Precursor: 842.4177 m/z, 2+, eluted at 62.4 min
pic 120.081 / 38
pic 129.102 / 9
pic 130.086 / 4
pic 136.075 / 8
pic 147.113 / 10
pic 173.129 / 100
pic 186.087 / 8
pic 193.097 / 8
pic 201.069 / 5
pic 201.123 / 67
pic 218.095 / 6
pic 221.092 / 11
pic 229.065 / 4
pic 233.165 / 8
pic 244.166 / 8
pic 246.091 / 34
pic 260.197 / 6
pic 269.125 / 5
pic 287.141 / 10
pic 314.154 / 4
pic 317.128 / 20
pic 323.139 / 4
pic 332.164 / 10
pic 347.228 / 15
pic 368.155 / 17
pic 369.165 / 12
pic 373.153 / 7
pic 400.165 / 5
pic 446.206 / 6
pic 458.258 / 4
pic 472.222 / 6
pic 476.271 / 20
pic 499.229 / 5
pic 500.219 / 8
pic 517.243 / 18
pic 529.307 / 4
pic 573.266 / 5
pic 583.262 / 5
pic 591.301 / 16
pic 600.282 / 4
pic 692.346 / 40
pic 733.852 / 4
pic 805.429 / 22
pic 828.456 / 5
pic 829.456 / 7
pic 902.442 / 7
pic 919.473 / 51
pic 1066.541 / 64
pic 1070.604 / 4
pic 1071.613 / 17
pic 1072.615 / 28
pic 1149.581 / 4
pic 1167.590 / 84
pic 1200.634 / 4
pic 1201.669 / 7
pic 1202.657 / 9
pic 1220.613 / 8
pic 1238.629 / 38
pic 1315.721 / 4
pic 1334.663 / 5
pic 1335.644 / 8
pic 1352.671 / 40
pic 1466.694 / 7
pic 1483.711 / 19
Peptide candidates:
1. SIMNATFNLTDESLK (confidence 99%)
PTMs: none
Monoisotopic mass: 1682.8185 Da
Matched intensity: 79%
Bond coverage: 13 of 14
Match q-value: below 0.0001
Annotation:
pic 120.081 / 38 <Imm-F>
pic 129.102 / 9 <y1-H2O+>
pic 130.086 / 4 <y1-NH3+>
pic 136.075 / 8 <unassigned>
pic 147.113 / 10 <y1+>
pic 173.129 / 100 <a2+>
pic 186.087 / 8 <internal NA>
pic 193.097 / 8 <unassigned>
pic 201.069 / 5 <unassigned>
pic 201.123 / 67 <b2+>
pic 218.095 / 6 <internal MN-CO>
pic 221.092 / 11 <unassigned>
pic 229.065 / 4 <unassigned>
pic 233.165 / 8 <unassigned>
pic 244.166 / 8 <unassigned>
pic 246.091 / 34 <internal MN>
pic 260.197 / 6 <y2+>
pic 269.125 / 5 <unassigned>
pic 287.141 / 10 <unassigned>
pic 314.154 / 4 <b3-H2O+>
pic 317.128 / 20 <internal MNA>
pic 323.139 / 4 <unassigned>
pic 332.164 / 10 <b3+>
pic 347.228 / 15 <y3+>
pic 368.155 / 17 <unassigned>
pic 369.165 / 12 <unassigned>
pic 373.153 / 7 <unassigned>
pic 400.165 / 5 <unassigned>
pic 446.206 / 6 <b4+>
pic 458.258 / 4 <y4-H2O+>
pic 472.222 / 6 <unassigned>
pic 476.271 / 20 <y4+>
pic 499.229 / 5 <b5-H2O+>
pic 500.219 / 8 <b5-NH3+>
pic 517.243 / 18 <b5+>
pic 529.307 / 4 <unassigned>
pic 573.266 / 5 <unassigned>
pic 583.262 / 5 <unassigned>
pic 591.301 / 16 <y5+>
pic 600.282 / 4 <b6-H2O+>
pic 692.346 / 40 <y6+>
pic 733.852 / 4 <y13-NH3++>
pic 805.429 / 22 <y7+>
pic 828.456 / 5 <unassigned>
pic 829.456 / 7 <unassigned>
pic 902.442 / 7 <y8-NH3+>
pic 919.473 / 51 <y8+>
pic 1066.541 / 64 <y9+>
pic 1070.604 / 4 <unassigned>
pic 1071.613 / 17 <unassigned>
pic 1072.615 / 28 <unassigned>
pic 1149.581 / 4 <y10-H2O+>
pic 1167.590 / 84 <y10+>
pic 1200.634 / 4 <unassigned>
pic 1201.669 / 7 <unassigned>
pic 1202.657 / 9 <unassigned>
pic 1220.613 / 8 <y11-H2O+>
pic 1238.629 / 38 <y11+>
pic 1315.721 / 4 <unassigned>
pic 1334.663 / 5 <y12-H2O+>
pic 1335.644 / 8 <y12-NH3+>
pic 1352.671 / 40 <y12+>
pic 1466.694 / 7 <y13-NH3+>
pic 1483.711 / 19 <y13+>

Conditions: The sample was prepared from Maribacter sp. MAR_2009_72. The sample: strain: MAR_2009_72 (DSM 29384); material: cells; medium: HaHa_100V with 0.3 g/L casamino acids; treatment: galactose; dose: 2 g/L; time: harvest at OD600 0.25. The protein sample was treated with trypsin for digestion. Fragmentation by HCD; spectra measured on Q Exactive HF.